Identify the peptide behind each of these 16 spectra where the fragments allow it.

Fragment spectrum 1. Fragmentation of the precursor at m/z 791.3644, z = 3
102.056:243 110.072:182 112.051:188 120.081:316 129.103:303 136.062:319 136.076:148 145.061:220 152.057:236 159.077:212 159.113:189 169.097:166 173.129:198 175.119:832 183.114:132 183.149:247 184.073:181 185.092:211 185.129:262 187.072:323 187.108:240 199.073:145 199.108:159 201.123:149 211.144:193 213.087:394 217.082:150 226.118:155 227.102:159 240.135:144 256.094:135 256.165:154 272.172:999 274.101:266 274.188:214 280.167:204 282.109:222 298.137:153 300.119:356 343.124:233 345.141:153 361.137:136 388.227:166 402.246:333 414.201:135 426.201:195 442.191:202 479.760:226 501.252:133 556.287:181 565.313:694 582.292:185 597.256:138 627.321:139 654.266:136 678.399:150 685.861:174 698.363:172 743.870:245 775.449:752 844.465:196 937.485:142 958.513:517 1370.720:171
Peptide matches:
1. SGESVGTGEVPDSLNS(ph)PIYQVR at M+1 (almost certain)
Annotated peaks:
175.119 → y1
274.188 → y2
402.246 → y3
565.313 → y4
678.399 → y5
775.449 → y6
388.227 → y6^2
145.061 → b2
274.101 → b3
361.137 → b4
844.465 → y7-H3PO4
958.513 → y8-H3PO4
479.760 → y8-H3PO4^2
1370.720 → y12-H3PO4
685.861 → y12-H3PO4^2
256.094 → b3-H2O
343.124 → b4-H2O
442.191 → b5-H2O
282.109 → PDS-H2O internal
300.119 → PDS internal
345.141 → GTGE internal
102.056 → imm E
136.076 → imm Y

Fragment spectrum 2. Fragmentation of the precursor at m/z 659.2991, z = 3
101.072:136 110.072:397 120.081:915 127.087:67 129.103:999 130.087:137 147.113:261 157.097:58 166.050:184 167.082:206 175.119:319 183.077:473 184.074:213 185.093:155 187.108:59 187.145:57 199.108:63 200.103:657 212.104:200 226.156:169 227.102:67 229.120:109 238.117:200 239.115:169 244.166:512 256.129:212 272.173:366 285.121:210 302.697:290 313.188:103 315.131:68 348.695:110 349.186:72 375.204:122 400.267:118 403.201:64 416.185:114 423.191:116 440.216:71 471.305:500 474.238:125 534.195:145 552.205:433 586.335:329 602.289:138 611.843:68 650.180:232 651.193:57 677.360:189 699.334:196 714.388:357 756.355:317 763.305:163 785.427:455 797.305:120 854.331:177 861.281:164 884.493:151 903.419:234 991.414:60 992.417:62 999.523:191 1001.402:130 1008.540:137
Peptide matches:
1. AQPSAFASTLFGPSSDS(ph)PK at M+1 (highly likely)
Annotated peaks:
147.113 → y1
244.166 → y2
797.305 → y7
854.331 → y8
1001.402 → y9
200.103 → b2
602.289 → b6
129.103 → y1-H2O
130.087 → y1-NH3
226.156 → y2-H2O
313.188 → y3-H3PO4
157.097 → y3-H3PO4^2
699.334 → y7-H3PO4
756.355 → y8-H3PO4
903.419 → y9-H3PO4
183.077 → b2-NH3
238.117 → PSA-H2O internal
256.129 → PSA internal
403.201 → PSAF internal
474.238 → PSAFA internal
101.072 → imm Q
120.081 → imm F

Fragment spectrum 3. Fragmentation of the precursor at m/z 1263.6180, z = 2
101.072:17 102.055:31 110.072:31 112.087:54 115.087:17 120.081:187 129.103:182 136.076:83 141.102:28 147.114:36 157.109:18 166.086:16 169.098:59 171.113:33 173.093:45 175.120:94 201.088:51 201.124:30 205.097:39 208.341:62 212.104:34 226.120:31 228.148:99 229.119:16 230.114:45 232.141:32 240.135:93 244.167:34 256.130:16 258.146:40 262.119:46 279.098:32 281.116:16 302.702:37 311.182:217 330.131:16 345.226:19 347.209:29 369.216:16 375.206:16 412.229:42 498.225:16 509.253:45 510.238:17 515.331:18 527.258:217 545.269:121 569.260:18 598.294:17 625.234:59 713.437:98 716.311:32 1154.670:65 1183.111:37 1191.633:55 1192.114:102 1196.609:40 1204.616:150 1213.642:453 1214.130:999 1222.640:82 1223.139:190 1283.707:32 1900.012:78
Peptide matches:
1. RAT(ph)TDAAMTLEEGQQKPTGILGR at M+2 (more likely than not)
2. RATT(ph)DAAMTLEEGQQKPTGILGR at M+2 (less likely)
Annotated peaks for the first candidate:
175.120 → y1
232.141 → y2
345.226 → y3
515.331 → y5
713.437 → y7
1154.670 → y11
1283.707 → y12
1900.012 → y18
228.148 → b2
625.234 → b5
157.109 → y1-H2O
311.182 → b3-H3PO4
412.229 → b4-H3PO4
527.258 → b5-H3PO4
598.294 → b6-H3PO4
1213.642 → precursor-H3PO4^2
256.130 → PTG internal
369.216 → PTGI internal
101.072 → imm Q
102.055 → imm E
112.087 → imm R-NH3

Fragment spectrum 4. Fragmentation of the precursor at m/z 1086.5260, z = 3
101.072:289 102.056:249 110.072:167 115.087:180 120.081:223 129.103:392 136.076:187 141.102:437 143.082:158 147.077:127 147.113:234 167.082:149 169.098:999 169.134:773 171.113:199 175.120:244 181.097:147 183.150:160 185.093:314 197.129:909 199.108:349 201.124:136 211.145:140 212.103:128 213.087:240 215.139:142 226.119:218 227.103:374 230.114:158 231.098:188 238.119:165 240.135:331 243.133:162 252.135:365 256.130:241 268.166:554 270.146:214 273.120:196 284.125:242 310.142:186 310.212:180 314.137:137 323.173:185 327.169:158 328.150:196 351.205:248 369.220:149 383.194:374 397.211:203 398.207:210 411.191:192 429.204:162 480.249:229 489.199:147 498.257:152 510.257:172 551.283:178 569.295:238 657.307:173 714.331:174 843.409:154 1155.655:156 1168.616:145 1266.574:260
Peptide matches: no reliable match

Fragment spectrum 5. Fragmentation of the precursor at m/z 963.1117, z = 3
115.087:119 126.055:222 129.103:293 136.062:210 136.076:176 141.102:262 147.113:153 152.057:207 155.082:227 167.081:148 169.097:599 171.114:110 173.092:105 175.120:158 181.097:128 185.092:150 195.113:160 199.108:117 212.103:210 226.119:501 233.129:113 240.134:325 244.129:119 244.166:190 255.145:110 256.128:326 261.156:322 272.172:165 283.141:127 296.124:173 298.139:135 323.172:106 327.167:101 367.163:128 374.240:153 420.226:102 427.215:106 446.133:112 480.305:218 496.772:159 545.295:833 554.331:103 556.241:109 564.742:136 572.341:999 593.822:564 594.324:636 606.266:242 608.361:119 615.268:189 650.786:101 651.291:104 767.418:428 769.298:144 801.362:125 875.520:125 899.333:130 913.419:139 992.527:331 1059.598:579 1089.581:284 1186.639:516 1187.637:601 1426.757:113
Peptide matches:
1. SPAAGQDS(ph)TETTTATAAAGASSDALPTLNK at M+2 (less likely)
2. SPAAGQDSTETTTATAAAGAS(ph)SDALPTLNK at M+2 (less likely)
3. SPAAGQDST(ph)ETTTATAAAGASSDALPTLNK at M+2 (less likely)
4. SPAAGQDSTETTTATAAAGASS(ph)DALPTLNK at M+2 (less likely)
Annotated peaks for the first candidate:
147.113 → y1
261.156 → y2
374.240 → y3
572.341 → y5
185.092 → b2
256.128 → b3
327.167 → b4
129.103 → y1-H2O
244.129 → y2-NH3
554.331 → y5-H2O
167.081 → b2-H2O

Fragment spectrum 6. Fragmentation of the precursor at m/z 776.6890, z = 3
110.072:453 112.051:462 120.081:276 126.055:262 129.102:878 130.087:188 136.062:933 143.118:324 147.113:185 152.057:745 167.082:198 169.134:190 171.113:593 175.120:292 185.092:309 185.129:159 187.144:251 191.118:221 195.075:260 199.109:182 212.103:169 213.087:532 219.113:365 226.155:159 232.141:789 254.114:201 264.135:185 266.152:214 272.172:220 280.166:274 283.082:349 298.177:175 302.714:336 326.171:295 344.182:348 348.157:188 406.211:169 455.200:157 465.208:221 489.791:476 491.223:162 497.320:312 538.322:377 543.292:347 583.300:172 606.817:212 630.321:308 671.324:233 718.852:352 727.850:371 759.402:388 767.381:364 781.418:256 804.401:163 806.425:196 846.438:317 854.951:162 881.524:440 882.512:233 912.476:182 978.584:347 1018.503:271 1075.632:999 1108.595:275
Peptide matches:
1. TSSGMS(ph)PTVTSPPATSPTTPSTR (less likely)
2. TSSGMSPTVTS(ph)PPATSPTTPSTR (less likely)
3. TS(ph)SGMSPTVTSPPATSPTTPSTR (less likely)
4. TSS(ph)GMSPTVTSPPATSPTTPSTR (less likely)
Annotated peaks for the first candidate:
175.120 → y1
759.402 → y7
846.438 → y8
606.817 → y12^2
543.292 → y5-H2O

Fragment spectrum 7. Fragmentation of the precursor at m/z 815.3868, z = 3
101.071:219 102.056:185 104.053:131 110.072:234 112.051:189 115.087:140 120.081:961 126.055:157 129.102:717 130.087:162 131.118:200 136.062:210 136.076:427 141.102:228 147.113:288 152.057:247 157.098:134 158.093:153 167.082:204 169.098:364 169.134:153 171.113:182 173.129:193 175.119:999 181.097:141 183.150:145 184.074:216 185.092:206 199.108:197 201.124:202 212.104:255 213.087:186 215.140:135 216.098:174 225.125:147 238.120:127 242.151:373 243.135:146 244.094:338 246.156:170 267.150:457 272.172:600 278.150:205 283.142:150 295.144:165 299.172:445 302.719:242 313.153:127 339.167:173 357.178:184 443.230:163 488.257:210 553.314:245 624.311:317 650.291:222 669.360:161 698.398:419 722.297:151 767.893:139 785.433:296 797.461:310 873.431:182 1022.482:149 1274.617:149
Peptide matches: not identified

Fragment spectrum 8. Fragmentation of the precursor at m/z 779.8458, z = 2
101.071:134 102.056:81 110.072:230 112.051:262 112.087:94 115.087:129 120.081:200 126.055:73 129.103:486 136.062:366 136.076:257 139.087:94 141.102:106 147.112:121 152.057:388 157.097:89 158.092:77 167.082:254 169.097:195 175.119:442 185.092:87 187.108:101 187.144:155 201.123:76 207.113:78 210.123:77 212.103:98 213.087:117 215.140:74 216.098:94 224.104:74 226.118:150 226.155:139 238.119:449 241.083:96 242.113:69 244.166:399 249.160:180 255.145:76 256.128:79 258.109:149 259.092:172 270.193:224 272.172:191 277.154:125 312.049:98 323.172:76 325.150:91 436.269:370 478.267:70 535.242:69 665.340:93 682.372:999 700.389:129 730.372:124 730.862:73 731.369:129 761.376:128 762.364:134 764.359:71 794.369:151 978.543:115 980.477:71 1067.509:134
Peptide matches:
1. GVSPAS(ph)SVGGSN(deam)SFPK (about even)
Annotated peaks:
147.112 → y1
244.166 → y2
478.267 → y4
794.369 → y8
980.477 → y10
157.097 → b2
226.155 → y2-H2O
139.087 → b2-H2O
226.118 → b3-H2O
323.172 → b4-H2O
129.103 → a2
730.862 → precursor-H3PO4^2
120.081 → imm F
731.369 → precursor-H3PO4^2 13C

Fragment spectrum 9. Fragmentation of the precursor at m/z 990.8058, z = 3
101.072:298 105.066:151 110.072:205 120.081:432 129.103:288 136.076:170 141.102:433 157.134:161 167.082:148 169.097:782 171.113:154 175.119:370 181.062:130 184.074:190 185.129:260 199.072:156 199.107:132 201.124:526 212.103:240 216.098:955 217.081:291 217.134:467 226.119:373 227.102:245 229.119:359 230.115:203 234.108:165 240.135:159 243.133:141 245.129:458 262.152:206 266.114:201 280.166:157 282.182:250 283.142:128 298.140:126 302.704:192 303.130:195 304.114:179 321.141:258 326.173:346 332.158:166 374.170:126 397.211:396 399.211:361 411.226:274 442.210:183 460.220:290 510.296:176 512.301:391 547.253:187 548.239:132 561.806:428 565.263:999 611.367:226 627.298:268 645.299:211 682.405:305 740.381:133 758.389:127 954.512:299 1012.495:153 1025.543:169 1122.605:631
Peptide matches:
1. DLPALETDLGSGAIDSSALIS(ph)PTTPFSQS (more likely than not)
Annotated peaks:
234.108 → y2
321.141 → y3
565.263 → y5
229.119 → b2
326.173 → b3
397.211 → b4
510.296 → b5
740.381 → b7
216.098 → y2-H2O
217.081 → y2-NH3
303.130 → y3-H2O
304.114 → y3-NH3
547.253 → y5-H2O
548.239 → y5-NH3
201.124 → a2
282.182 → LPA internal
411.226 → PALE internal
460.220 → PFSQ internal
627.298 → PALETD internal
101.072 → imm Q
120.081 → imm F

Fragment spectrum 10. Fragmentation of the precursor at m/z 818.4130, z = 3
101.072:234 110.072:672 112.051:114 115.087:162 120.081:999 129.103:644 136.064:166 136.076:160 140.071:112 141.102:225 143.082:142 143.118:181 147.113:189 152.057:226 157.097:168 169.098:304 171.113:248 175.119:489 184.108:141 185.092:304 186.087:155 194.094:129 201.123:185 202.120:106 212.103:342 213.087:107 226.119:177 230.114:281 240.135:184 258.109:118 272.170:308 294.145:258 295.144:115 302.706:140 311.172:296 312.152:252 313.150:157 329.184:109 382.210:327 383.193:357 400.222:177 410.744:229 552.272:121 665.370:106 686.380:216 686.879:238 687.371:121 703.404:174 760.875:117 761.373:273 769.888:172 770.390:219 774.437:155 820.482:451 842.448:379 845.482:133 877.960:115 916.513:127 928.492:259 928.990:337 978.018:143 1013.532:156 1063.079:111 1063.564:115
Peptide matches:
1. QTVAVTAPSQPPHHT(ph)PPRPTPR at M+1 (more likely than not)
2. QTVAVTAPS(ph)QPPHHTPPRPTPR at M+1 (less likely)
Annotated peaks for the first candidate:
175.119 → y1
272.170 → y2
820.482 → y7
410.744 → y7^2
230.114 → b2
329.184 → b3
400.222 → b4
686.380 → y12-H3PO4^2
842.448 → y15-H3PO4^2
877.960 → y16-H3PO4^2
928.492 → y17-H3PO4^2
978.018 → y18-H3PO4^2
1013.532 → y19-H3PO4^2
1063.079 → y20-H3PO4^2
212.103 → b2-H2O
213.087 → b2-NH3
311.172 → b3-H2O
312.152 → b3-NH3
382.210 → b4-H2O
383.193 → b4-NH3
101.072 → a1
202.120 → a2
141.102 → AP-CO internal
143.118 → VA-CO internal
157.097 → PS-CO internal
169.098 → AP internal
171.113 → VA internal
185.092 → PS internal
201.123 → TV internal
226.119 → QP internal
313.150 → PSQ internal
110.072 → imm H
686.879 → y12-H3PO4^2 13C
928.990 → y17-H3PO4^2 13C

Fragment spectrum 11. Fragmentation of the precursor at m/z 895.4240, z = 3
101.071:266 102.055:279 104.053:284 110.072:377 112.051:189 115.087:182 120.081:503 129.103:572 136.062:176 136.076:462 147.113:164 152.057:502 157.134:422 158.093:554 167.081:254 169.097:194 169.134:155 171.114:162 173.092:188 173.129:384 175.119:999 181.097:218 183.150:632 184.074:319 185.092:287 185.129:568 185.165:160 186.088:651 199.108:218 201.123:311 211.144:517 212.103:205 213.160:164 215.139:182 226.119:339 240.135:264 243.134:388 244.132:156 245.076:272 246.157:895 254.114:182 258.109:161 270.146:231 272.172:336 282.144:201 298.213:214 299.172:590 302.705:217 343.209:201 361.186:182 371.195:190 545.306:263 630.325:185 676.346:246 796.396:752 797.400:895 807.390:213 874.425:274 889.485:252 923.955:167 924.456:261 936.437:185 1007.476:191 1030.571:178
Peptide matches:
1. ALLEQPSS(ph)PSYDADVNNASDLIKR at M+1 (about even)
2. ALLEQPSSPS(ph)YDADVNNASDLIKR at M+1 (less likely)
Annotated peaks for the first candidate:
175.119 → y1
1030.571 → y9
797.400 → y14^2
185.129 → b2
298.213 → b3
158.093 → y1-NH3
923.955 → y17-H3PO4^2
157.134 → a2
371.195 → LEQ internal
101.071 → imm Q
102.055 → imm E
136.076 → imm Y
924.456 → y17-H3PO4^2 13C

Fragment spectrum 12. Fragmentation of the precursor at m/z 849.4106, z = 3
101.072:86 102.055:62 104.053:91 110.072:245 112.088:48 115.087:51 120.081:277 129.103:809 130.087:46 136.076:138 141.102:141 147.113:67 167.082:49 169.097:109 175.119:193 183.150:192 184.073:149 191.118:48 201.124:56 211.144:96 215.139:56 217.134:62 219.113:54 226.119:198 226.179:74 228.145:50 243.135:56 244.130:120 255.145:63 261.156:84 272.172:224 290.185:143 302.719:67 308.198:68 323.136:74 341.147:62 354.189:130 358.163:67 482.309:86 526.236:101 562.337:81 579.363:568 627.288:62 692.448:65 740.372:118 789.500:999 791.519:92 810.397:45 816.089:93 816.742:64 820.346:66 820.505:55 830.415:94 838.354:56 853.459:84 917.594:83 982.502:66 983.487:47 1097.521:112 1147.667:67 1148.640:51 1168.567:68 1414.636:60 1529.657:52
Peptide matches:
1. RAGS(ph)GDTLLEDAMDDKPLPPIPR at M+2 (highly likely)
2. RAGSGDT(ph)LLEDAMDDKPLPPIPR at M+2 (less likely)
Annotated peaks for the first candidate:
175.119 → y1
272.172 → y2
482.309 → y4
579.363 → y5
290.185 → y5^2
692.448 → y6
789.500 → y7
917.594 → y8
228.145 → b2
838.354 → b8
255.145 → y2-NH3
562.337 → y5-NH3
354.189 → b4-H3PO4
526.236 → b6-H3PO4
627.288 → b7-H3PO4
740.372 → b8-H3PO4
853.459 → b9-H3PO4
982.502 → b10-H3PO4
1097.521 → b11-H3PO4
1168.567 → b12-H3PO4
1414.636 → b14-H3PO4
1529.657 → b15-H3PO4
816.089 → precursor-H3PO4^3
183.150 → PL-CO internal
211.144 → PL internal
215.139 → TL internal
243.135 → LE internal
244.130 → DK internal
308.198 → PLP internal
358.163 → LED internal
102.055 → imm E
104.053 → imm M
112.088 → imm R-NH3

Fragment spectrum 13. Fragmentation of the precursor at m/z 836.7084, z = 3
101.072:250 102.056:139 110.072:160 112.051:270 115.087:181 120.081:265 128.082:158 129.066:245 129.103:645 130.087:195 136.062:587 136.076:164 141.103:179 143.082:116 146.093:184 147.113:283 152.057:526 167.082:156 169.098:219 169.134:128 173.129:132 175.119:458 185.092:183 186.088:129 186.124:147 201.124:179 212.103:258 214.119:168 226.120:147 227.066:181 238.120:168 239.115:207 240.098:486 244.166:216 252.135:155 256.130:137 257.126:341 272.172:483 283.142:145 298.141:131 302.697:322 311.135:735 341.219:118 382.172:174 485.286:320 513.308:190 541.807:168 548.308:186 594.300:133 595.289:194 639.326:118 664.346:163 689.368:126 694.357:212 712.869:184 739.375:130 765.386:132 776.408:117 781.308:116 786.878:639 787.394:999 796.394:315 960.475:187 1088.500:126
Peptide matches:
1. QQAANVTSS(ph)PASVKS(ph)DLDSNSIK at M+1 (less likely)
2. QQAANVTS(ph)SPASVKS(ph)DLDSNSIK at M+1 (less likely)
3. QQAANVTSSPAS(ph)VKS(ph)DLDSNSIK at M+1 (less likely)
4. QQAANVT(ph)SSPASVKS(ph)DLDSNSIK at M+1 (less likely)
Annotated peaks for the first candidate:
147.113 → y1
548.308 → y5
776.408 → y7
257.126 → b2
129.103 → y1-H2O
130.087 → y1-NH3
960.475 → y9-H3PO4
239.115 → b2-H2O
240.098 → b2-NH3
311.135 → b3-NH3
382.172 → b4-NH3
594.300 → b6-H2O
595.289 → b6-NH3
101.072 → a1
238.120 → PAS-H2O internal
256.130 → PAS internal

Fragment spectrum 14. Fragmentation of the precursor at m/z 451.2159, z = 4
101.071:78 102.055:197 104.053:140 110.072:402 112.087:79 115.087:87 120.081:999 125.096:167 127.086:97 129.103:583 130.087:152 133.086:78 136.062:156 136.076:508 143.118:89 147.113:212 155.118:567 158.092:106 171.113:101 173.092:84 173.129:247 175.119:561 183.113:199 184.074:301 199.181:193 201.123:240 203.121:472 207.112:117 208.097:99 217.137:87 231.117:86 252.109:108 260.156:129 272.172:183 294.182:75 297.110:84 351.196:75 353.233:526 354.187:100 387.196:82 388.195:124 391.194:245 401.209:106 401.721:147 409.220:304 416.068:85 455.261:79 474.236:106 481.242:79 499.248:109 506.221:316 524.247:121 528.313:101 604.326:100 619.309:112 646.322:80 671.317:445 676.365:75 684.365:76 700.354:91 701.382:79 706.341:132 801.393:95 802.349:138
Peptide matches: no confident match

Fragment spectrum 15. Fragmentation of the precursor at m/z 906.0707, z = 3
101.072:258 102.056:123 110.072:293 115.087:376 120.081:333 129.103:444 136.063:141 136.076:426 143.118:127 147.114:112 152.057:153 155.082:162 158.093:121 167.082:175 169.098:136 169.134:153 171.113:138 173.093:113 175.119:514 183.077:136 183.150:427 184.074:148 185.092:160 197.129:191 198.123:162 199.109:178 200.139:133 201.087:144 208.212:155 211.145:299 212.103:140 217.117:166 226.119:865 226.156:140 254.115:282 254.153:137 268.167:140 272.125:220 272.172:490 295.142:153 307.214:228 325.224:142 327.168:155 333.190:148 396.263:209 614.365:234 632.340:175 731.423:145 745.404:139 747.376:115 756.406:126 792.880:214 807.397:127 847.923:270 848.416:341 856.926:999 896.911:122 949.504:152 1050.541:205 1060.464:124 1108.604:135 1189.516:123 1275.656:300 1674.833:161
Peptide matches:
1. EGMEM(ox)QNVS(ph)PQLPQTGFMGPTALR at M+1 (less likely)
2. EGM(ox)EMQNVS(ph)PQLPQTGFMGPTALR at M+1 (less likely)
Annotated peaks for the first candidate:
175.119 → y1
614.365 → y6
745.404 → y7
949.504 → y9
1050.541 → y10
1275.656 → y12
158.093 → y1-NH3
102.056 → a1
101.072 → imm Q
120.081 → imm F

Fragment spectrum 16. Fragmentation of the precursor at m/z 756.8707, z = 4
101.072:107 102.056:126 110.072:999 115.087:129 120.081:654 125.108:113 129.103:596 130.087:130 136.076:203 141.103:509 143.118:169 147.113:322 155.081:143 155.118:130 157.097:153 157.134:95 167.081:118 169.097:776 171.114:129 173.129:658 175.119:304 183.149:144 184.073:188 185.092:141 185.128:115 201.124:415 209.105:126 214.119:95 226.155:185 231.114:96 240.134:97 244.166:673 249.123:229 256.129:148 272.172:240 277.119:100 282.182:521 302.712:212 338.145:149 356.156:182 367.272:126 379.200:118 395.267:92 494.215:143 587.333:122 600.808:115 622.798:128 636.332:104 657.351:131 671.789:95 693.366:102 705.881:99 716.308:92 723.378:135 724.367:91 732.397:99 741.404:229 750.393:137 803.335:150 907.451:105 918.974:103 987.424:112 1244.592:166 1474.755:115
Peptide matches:
1. LSPALIAEHGKDIQHAPGSNPSSGFST(ph)PK at M+1 (less likely)
2. LSPALIAEHGKDIQHAPGSNPSSGFS(ph)TPK at M+1 (less likely)
3. LSPALIAEHGKDIQHAPGSNPS(ph)SGFSTPK at M+1 (less likely)
4. LSPALIAEHGKDIQHAPGSNPSS(ph)GFSTPK at M+1 (less likely)
Annotated peaks for the first candidate:
147.113 → y1
244.166 → y2
716.308 → y6
803.335 → y7
987.424 → y9
494.215 → y9^2
671.789 → y13^2
201.124 → b2
129.103 → y1-H2O
130.087 → y1-NH3
226.155 → y2-H2O
1244.592 → y13-H3PO4
622.798 → y13-H3PO4^2
173.129 → a2
256.129 → SPA internal
282.182 → PAL internal
338.145 → AEH internal
356.156 → PGSN internal
395.267 → PALI internal
101.072 → imm Q
102.056 → imm E
110.072 → imm H
120.081 → imm F

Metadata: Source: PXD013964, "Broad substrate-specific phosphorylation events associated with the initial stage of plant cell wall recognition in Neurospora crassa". The sample was obtained from Neurospora crassa. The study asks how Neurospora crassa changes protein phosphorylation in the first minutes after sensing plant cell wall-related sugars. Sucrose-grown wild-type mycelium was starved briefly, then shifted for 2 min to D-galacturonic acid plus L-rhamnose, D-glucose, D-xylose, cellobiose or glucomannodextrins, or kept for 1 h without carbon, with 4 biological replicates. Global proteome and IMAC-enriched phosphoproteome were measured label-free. Peptides were generated by digestion with trypsin. Data were collected on Q Exactive.